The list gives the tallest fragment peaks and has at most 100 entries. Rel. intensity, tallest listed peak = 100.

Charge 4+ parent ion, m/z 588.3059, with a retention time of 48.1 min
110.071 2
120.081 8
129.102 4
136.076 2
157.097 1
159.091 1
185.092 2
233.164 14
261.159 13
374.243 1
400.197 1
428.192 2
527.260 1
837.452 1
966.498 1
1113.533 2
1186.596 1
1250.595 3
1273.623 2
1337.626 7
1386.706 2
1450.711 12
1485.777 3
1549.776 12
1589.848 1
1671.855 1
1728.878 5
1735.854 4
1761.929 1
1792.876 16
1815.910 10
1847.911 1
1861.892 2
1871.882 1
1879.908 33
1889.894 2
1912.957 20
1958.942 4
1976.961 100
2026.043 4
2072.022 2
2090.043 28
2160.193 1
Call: FLLPSGWVLSHM[Oxidation]ENYKKRE
P(correct): 99%
Also possible: -
PTMs: oxidation on M12
Elemental formula: C108H164N28O29S
Theoretical neutral mass: 2349.1940 Da
Precursor error: +0.2 ppm
Explained intensity: 96%
Cleavages seen: 12 of 18
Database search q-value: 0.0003
Source protein: Cytochrome c oxidase subunit 8A, mitochondrial (COX8A, P14622)
Organism: Bos taurus
Precursor neutral mass: 2349.194 Da
Residues the ladder does not order: F1-L2, N14-E19
Ion assignments: y6+ (837.45), y7+ (966.50), y8+ (1113.53), y9+ (1250.60), y10+ (1337.63), y11+ (1450.71), y12+ (1549.78), y13+ (1735.85), y14+ (1792.88), y15+ (1879.91), y16+ (1976.96), y17+ (2090.04), b2+ (261.16), b3+ (374.24), y9-CH4SO+ (1186.60), y10-CH4SO+ (1273.62), y11-CH4SO+ (1386.71), y12-CH4SO+ (1485.78), y13-CH4SO+ (1671.86), y14-CH4SO+ (1728.88), y15-CH4SO+ (1815.91), y15-H2O+ (1861.89), y16-CH4SO+ (1912.96), y16-H2O+ (1958.94), y17-CH4SO+ (2026.04), y17-H2O+ (2072.02), a2+ (233.16), internal-PS-CO (157.10), internal-PS (185.09), internal-PSGW (428.19), internal-PSGWV (527.26), imm(H) (110.07), imm(F) (120.08), imm(Y) (136.08), imm(W) (159.09)

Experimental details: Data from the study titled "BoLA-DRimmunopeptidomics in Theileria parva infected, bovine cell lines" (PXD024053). Biological source: Bos taurus. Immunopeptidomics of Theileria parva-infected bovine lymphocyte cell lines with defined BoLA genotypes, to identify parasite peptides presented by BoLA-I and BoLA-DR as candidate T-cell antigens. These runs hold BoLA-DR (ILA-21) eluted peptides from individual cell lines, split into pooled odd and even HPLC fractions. The analysis was done without digesting the sample with a protease.